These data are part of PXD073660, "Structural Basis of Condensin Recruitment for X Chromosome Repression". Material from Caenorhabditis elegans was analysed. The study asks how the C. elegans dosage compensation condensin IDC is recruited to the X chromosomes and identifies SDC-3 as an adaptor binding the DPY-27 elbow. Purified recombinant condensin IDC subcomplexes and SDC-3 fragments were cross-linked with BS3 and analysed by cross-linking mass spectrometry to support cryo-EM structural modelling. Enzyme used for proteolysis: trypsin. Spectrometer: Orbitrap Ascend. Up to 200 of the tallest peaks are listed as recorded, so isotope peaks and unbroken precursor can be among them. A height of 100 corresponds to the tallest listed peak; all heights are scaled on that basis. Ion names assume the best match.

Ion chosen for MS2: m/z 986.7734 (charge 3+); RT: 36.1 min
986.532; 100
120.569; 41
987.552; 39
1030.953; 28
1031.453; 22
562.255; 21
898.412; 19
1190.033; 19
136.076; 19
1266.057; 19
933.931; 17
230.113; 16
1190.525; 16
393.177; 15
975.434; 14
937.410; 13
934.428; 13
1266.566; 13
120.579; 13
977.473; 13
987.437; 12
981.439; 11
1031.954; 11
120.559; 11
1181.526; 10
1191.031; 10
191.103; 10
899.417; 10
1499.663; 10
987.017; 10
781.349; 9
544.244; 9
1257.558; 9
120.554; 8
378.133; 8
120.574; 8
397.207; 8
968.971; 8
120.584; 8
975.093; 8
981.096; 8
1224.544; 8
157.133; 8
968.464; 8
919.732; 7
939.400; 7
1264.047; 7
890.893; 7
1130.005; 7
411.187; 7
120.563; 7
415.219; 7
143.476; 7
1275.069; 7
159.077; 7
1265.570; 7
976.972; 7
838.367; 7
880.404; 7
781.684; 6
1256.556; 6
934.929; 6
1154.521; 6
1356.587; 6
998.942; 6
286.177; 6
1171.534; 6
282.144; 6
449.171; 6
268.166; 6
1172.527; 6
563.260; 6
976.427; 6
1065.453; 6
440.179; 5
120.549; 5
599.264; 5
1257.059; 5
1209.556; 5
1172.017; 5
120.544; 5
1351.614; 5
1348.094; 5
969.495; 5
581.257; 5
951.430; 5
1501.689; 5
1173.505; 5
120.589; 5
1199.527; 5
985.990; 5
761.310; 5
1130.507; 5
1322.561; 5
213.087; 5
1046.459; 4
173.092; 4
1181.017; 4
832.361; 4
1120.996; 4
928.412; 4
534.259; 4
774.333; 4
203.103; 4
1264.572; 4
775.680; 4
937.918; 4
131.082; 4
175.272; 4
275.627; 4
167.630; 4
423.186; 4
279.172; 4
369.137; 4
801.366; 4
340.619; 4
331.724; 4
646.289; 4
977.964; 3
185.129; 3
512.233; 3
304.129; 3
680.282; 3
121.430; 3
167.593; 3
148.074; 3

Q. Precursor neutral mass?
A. 2957.298 Da, from (m/z − 1.00728) × 3.

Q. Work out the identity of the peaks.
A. 191.103 is y2 +TA | 411.187 is y4 +YG | 512.233 is y5 +T | 599.264 is y6 +S | 801.366 is y8 +TT | 898.412 is y9 +P | 1351.614 is y13 | 185.129 is b2 +AL | 286.177 is b3 +T | 415.219 is b4 +E | 562.255 is b5 +M[Oxidation] | 774.333 is b7 +PD | 937.410 is b8 +Y | 1065.453 is b9 +Q | 1322.561 is b12 +AAD | 1030.953 is b18++ | 1130.005 is b20++ +PT | 173.092 is y2-H2O | 230.113 is y3-H2O | 393.177 is y4-H2O | 581.257 is y6-H2O | 880.404 is y9-H2O | 1190.033 is y22-H2O++ | 1264.047 is y23-NH3++ | 268.166 is b3-H2O | 397.207 is b4-H2O | 544.244 is b5-H2O | 1120.996 is b20-H2O++ | 1171.534 is b21-H2O++ | 1172.017 is b21-NH3++ | 1265.570 is b23-H2O++ | 1266.057 is b23-NH3++ | 157.133 is a2 | 534.259 is a5 | 981.096 is precursor-NH3+++ | 131.082 is int. GT-CO | 159.077 is int. GT | 203.103 is int. TT | 213.087 is int. PD | 378.133 is int. TEM[Oxidation] | 423.186 is int. TYGT | 646.289 is int. PDYQAA | 136.076 is Imm-Y | 563.260 is b5 13C | 899.417 is y9 13C | 981.439 is precursor-NH3+++ 13C | 1031.453 is b18++ 13C | 1031.954 is b18++ 13C2 | 1130.507 is b20++ 13C | 1172.527 is b21-NH3++ 13C | 1190.525 is y22-H2O++ 13C | 1191.031 is y22-H2O++ 13C2 | 1266.566 is b23-NH3++ 13C

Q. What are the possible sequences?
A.
1) ALTEM[Oxidation]PDYQAADERPNNQPTTSTYGTA 99%